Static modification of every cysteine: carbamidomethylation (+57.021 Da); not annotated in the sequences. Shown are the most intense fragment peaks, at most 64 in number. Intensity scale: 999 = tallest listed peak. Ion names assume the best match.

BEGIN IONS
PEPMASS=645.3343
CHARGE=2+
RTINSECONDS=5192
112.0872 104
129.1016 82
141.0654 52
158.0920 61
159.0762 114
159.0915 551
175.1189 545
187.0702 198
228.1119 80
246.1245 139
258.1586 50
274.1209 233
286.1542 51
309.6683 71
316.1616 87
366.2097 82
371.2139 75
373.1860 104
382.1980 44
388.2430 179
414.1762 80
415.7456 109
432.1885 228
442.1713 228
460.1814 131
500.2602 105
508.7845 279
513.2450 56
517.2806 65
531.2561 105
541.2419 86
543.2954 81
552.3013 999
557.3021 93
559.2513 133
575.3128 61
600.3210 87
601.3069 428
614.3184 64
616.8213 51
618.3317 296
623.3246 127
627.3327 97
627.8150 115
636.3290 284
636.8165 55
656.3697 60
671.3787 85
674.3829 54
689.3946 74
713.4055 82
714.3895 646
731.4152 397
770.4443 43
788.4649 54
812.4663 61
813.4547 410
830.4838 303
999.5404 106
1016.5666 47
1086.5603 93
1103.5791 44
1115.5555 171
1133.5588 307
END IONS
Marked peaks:
112.0872	imm. R-NH3
158.0920	y1-NH3
159.0762	a2
159.0915	imm. W
175.1189	y1
187.0702	b2
246.1245	internal-SW-CO
258.1586	internal-WV-CO
274.1209	internal-SW
286.1542	internal-WV
309.6683	y5++
366.2097	y6++
371.2139	y3-NH3
373.1860	internal-SWV
388.2430	y3
415.7456	y7++
432.1885	a4
442.1713	b4-H2O
460.1814	b4
500.2602	y4-NH3
508.7845	y8++
517.2806	y4
531.2561	a5
541.2419	b5-H2O
543.2954	y9-H2O++
552.3013	y9++
559.2513	b5
600.3210	y5-H2O
601.3069	y5-NH3
616.8213	y10++
618.3317	y5
636.3290	p-H2O++
636.8165	p-NH3++
713.4055	y6-H2O
714.3895	y6-NH3
731.4152	y6
812.4663	y7-H2O
813.4547	y7-NH3
830.4838	y7
999.5404	y8-NH3
1016.5666	y8
1086.5603	y9-NH3
1115.5555	b10
Best hit: GESWVITEGRR
Certainty: confident
Lower-ranked matches: -
Modifications: none
Formula: C55H88N18O18
Calculated monoisotopic mass: 1288.6524 Da
Precursor error: +1.3 ppm
Explained intensity: 83%
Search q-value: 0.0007
Source protein: Cytochrome c oxidase subunit 26, mitochondrial (COX26, Q2V2P9)
Taxon: Saccharomyces cerevisiae
Neutral mass: 1288.654 Da

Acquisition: The sample under study is from Saccharomyces cerevisiae. The study asks how assembly of respiratory complex IV and ATP synthase (complex V) is coordinated in yeast mitochondria, identifying the protein Mra1 as a brake on complex IV assembly. Mitochondria from wild-type and knockout yeast were analysed by complexome profiling (blue-native gel slices) and by differential label-free proteomics of triplicate mitochondrial preparations. Digestion: trypsin. Tandem mass spectra were obtained on Orbitrap Exploris 480.